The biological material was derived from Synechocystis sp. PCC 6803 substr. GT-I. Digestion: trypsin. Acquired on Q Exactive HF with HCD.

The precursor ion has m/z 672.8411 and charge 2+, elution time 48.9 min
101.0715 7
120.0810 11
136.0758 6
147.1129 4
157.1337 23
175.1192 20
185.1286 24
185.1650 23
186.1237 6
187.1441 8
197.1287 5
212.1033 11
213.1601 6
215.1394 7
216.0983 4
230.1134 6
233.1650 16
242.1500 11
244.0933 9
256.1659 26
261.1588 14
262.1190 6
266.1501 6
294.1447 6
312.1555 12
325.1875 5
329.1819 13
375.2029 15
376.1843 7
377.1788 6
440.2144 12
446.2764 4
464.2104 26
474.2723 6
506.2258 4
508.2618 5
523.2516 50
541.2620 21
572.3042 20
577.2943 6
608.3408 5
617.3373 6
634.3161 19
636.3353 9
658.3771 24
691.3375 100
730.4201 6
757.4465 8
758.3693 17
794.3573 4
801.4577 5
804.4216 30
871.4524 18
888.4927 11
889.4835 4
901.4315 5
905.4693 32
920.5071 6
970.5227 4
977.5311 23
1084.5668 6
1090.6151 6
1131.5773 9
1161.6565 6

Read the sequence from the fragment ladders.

Precursor at m/z 672.8411 and 2+, hence neutral mass 1343.668 Da.

Reading the y ions from the C-terminus, with water plus a proton (19.018) as the start:
y1 175.1192: +156.1014 = R
y3 377.1788: +202.0596 = a gap that may be A + M, or D + S (this step gives no order)
y4 464.2104: +87.0316 = S
y5 577.2943: +113.0839 = L/I
y6 634.3161: +57.0218 = G
y7 691.3375: +57.0214 = G
y8 804.4216: +113.0841 = L/I
y9 905.4693: +101.0477 = T
Remainder from the last y ion to MH+: 439.21 = a stretch of undetermined residues

Stepping through the b ions from the N-terminus, beginning from a proton (1.007):
b? 312.1555: +311.1482 = a stretch of undetermined residues
b? 440.2144: +128.0589 = Q
b? 541.2620: +101.0476 = T

Reading, N- to C-terminus: (311.1482 Da)QTLGGLS(202.0596 Da)R (unresolved stretches are given as masses). Each L may be isoleucine.

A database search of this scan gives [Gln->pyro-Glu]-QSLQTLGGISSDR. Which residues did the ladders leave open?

[Gln->pyro-Glu]-QSL accounts for the 311.1482 gap (calc. 311.148).
SD accounts for the 202.0596 gap (calc. 202.059).
Total: 1343.668 Da calculated, 1343.668 Da from the precursor.

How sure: firm
Assignments: 691.3375 y7, 523.2516 b5-H2O, 905.4693 y9, 804.4216 y8, 464.2104 y4, 541.2620 b5, 175.1192 y1, 634.3161 y6, 329.1819 internal-SLQ, 312.1555 b3, 440.2144 b4, 242.1500 internal-LQ, 212.1033 internal-QT-H2O, 636.3353 b6-H2O, 187.1441 internal-TL-CO, 215.1394 internal-TL, 101.0715 immonium Q, 230.1134 internal-QT, 577.2943 y5, 294.1447 b3-H2O, 377.1788 y3, 197.1287 internal-TL-H2O, 508.2618 y10-H2O++
Likely interfering peptide: AIALGYVPTELAK/2 at m/z 673.39, with 147.1129 y1, 185.1286 b2, 256.1659 b3, 658.3771 y6, 757.4465 y7, 920.5071 y8, 977.5311 y9, 1090.6151 y10, 1161.6565 y11